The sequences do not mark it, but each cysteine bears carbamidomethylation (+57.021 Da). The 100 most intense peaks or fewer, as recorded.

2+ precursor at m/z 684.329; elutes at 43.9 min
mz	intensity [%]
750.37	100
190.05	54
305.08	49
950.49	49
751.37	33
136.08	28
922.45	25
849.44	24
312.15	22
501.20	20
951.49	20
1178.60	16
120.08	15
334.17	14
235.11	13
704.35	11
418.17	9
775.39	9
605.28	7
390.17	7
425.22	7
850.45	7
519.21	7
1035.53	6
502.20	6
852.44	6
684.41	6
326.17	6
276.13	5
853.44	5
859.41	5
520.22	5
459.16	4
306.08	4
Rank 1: [+42.0106]-M[+15.9949]DLTVPVEYSR
Chance of being right: 0.99
Close rivals: none
PTMs: acetylation on the N-terminus and oxidation on M1 | Matched intensity: 74% | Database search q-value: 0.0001 | Taxon: Caenorhabditis elegans | Order taken from the database: P6-E8, Y9-R11
Fragment matches: Y immonium at 136.08, b1 at 190.05, b2 at 305.08, int PVE at 326.17, a3 at 390.17, b3 at 418.17, y3 at 425.22, b4-H2O at 501.20, b4-H2O isotope at 502.20, b4 at 519.21, b4 isotope at 520.22, y6 at 750.37, y6 isotope at 751.37, y7 at 849.44, y7 isotope at 850.45, y8 at 950.49, y8 isotope at 951.49, y10 at 1178.60

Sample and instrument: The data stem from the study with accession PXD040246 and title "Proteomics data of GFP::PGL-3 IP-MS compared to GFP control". The sample derives from Caenorhabditis elegans. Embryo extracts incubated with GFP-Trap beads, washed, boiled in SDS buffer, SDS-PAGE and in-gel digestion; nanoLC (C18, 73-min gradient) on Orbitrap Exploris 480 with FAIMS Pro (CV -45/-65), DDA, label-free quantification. Experimental condition: material: embryos; treatment: heat stress (26 °C); extract: GFP-Trap immunoprecipitation. Proteins were subjected to digestion with trypsin. Fragmentation by HCD; spectra measured on Orbitrap Exploris 480.